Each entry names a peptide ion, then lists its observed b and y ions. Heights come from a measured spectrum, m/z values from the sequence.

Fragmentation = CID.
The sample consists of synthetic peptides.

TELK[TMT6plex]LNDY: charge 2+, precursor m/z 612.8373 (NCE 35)
[
182.081=10 <y1>
231.098=80 <b2>
297.108=60 <y2>
344.182=40 <b3>
351.223=20 <b4++>
407.765=50 <b5++>
411.151=80 <y3>
464.787=110 <b6++>
497.792=150 <y6++>
522.300=1000 <b7++>
524.235=130 <y4>
562.313=10 <y7++>
701.440=220 <b4>
814.524=230 <b5>
881.493=100 <y5>
928.567=100 <b6>
994.577=100 <y6>
]

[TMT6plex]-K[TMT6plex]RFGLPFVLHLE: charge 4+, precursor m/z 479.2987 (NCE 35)
[
148.060=20 <y1>
261.145=120 <y2>
354.239=50 <b5+++>
386.590=70 <b6+++>
398.203=20 <y3>
427.742=30 <y7++>
435.613=150 <b7+++>
443.256=20 <y11+++>
468.636=260 <b8+++>
506.330=720 <b9+++>
511.287=10 <y4>
530.855=30 <b5++>
552.017=700 <b10+++>
586.329=30 <y10++>
589.711=30 <b11+++>
610.356=20 <y5>
652.916=110 <b7++>
702.450=400 <b8++>
758.992=1000 <b9++>
]

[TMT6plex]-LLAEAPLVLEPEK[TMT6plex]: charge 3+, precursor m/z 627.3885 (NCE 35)
[
301.689=260 <y3++>
343.254=20 <b1>
366.210=30 <y4++>
376.276=60 <y1>
472.287=20 <y6++>
505.318=70 <y2>
527.375=10 <b3>
528.829=50 <y7++>
577.355=30 <y8++>
602.371=1000 <y3>
612.874=20 <y9++>
656.418=20 <b4>
727.455=120 <b5>
731.414=120 <y4>
844.498=50 <y5>
937.592=100 <b7>
1036.660=130 <b8>
1149.745=20 <b9>
1278.787=70 <b10>
]

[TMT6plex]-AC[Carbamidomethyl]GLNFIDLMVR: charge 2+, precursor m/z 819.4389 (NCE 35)
[
274.187=20 <y2>
301.207=60 <b1>
405.228=30 <y3>
447.249=60 <y7++>
461.238=90 <b2>
518.259=1000 <b3>
589.324=20 <y10++>
631.344=110 <b4>
633.339=60 <y5>
745.386=230 <b5>
746.423=160 <y6>
892.455=180 <b6>
893.491=110 <y7>
1005.539=130 <b7>
1007.534=100 <y8>
1120.566=890 <b8>
1177.640=110 <y10>
1233.650=90 <b9>
1337.670=110 <y11>
1364.690=90 <b10>
1463.759=70 <b11>
]

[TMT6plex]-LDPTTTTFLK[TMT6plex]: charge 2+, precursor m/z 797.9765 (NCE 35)
[
343.254=90 <b1>
376.276=90 <y1>
458.281=940 <b2>
489.360=60 <y2>
636.428=60 <y3>
656.382=20 <b4>
737.476=50 <y4>
757.429=20 <b5>
838.524=50 <y5>
858.477=10 <b6>
939.571=40 <y6>
959.525=20 <b7>
1106.593=30 <b8>
1137.672=1000 <y8>
1219.677=60 <b9>
1252.699=110 <y9>
]

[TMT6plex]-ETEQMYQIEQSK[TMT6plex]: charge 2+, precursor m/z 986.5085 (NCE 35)
[
359.213=300 <b1>
376.276=300 <y1>
460.260=170 <b2>
463.308=390 <y2>
562.811=10 <y7++>
589.303=550 <b3>
591.366=660 <y3>
628.331=10 <y8++>
717.362=800 <b4>
720.409=900 <y4>
756.882=20 <y10++>
807.406=30 <y11++>
833.493=690 <y5>
848.402=1000 <b5>
961.552=450 <y6>
1011.465=490 <b6>
1124.615=740 <y7>
1139.524=760 <b7>
1252.608=450 <b8>
1255.655=370 <y8>
1381.651=440 <b9>
1383.714=530 <y9>
1509.709=200 <b10>
1512.757=110 <y10>
1596.741=120 <b11>
1613.804=220 <y11>
]

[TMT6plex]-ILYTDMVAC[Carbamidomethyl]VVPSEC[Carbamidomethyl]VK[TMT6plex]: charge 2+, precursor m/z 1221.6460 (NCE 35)
[
376.276=40 <y1>
456.338=50 <b2>
475.344=20 <y2>
619.402=60 <b3>
635.375=70 <y3>
720.449=40 <b4>
764.417=40 <y4>
835.476=360 <b5>
851.449=40 <y5>
948.502=1000 <y6>
966.517=210 <b6>
1047.571=300 <y7>
1065.585=320 <b7>
1136.622=240 <b8>
1146.639=110 <y8>
1296.653=130 <b9>
1306.670=160 <y9>
1377.707=280 <y10>
1395.721=180 <b10>
1476.775=90 <y11>
1494.790=380 <b11>
1607.816=150 <y12>
1722.843=40 <y13>
1807.917=10 <b14>
1823.890=40 <y14>
1986.954=40 <y15>
]

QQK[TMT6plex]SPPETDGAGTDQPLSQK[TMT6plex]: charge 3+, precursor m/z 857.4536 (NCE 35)
[
351.211=26 <b4++>
352.729=13 <y4++>
376.276=205 <y1>
401.255=128 <y5++>
465.285=26 <y6++>
504.334=167 <y2>
512.785=38 <b7++>
563.309=103 <b8++>
573.322=26 <y8++>
591.366=282 <y3>
601.833=77 <y9++>
614.382=90 <b3>
620.822=77 <b9++>
637.351=26 <y10++>
649.333=51 <b10++>
665.862=64 <y11++>
684.852=269 <b11++>
701.414=218 <b4>
704.450=128 <y4>
713.362=103 <b12++>
723.375=38 <y12++>
763.886=256 <b13++>
798.467=38 <b5>
801.503=1000 <y5>
821.400=385 <b14++>
838.420=38 <y14++>
885.429=423 <b15++>
886.947=77 <y15++>
929.562=179 <y6>
933.955=64 <b16++>
935.473=295 <y16++>
978.989=38 <y17++>
990.497=141 <b17++>
1024.562=26 <b7>
1034.013=26 <b18++>
1044.589=167 <y7>
1098.042=115 <b19++>
1125.610=38 <b8>
1145.636=26 <y8>
1157.618=38 <y18++>
1202.658=115 <y9>
1240.637=38 <b9>
1330.716=51 <y11>
1368.696=51 <b11>
1445.743=13 <y12>
1769.850=13 <b15>
]

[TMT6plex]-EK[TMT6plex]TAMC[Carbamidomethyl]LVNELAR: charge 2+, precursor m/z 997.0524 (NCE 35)
[
359.240=80 <y3>
487.758=10 <y8++>
488.283=20 <y4>
590.317=140 <b6++>
602.326=50 <y5>
646.859=180 <b7++>
696.393=200 <b8++>
701.394=60 <y6>
716.471=100 <b2>
753.415=220 <b9++>
814.478=50 <y7>
817.936=1000 <b10++>
874.478=170 <b11++>
888.555=110 <b4>
909.997=170 <b12++>
974.509=210 <y8>
1019.596=70 <b5>
1105.549=80 <y9>
1176.586=120 <y10>
1179.627=50 <b6>
1277.634=140 <y11>
1292.711=80 <b7>
1391.779=100 <b8>
1505.822=50 <b9>
1634.892=110 <y12>
1747.949=40 <b11>
1818.986=80 <b12>
]

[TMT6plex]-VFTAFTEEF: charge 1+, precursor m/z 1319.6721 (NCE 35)
[
476.307=100 <b2>
577.355=160 <b3>
648.392=270 <b4>
795.460=360 <b5>
896.508=270 <b6>
991.441=30 <y8>
1025.551=510 <b7>
1154.593=1000 <b8>
]

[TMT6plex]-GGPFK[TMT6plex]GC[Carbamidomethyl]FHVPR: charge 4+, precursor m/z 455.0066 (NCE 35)
[
175.119=150 <y1>
254.653=290 <y4++>
272.172=370 <y2>
287.192=20 <b1>
328.187=120 <y5++>
344.213=280 <b2>
371.240=510 <y3>
408.203=60 <y6++>
410.564=50 <y8+++>
436.713=160 <y7++>
441.266=190 <b3>
459.587=40 <y9+++>
473.300=630 <b5++>
482.929=500 <b9+++>
491.938=80 <y10+++>
501.810=360 <b6++>
508.299=600 <y4>
510.945=110 <y11+++>
515.952=80 <b10+++>
548.302=110 <b11+++>
581.826=910 <b7++>
588.334=50 <b4>
615.342=70 <y8++>
655.367=1000 <y5>
688.877=30 <y9++>
723.889=90 <b9++>
765.914=10 <y11++>
815.398=20 <y6>
872.420=40 <y7>
]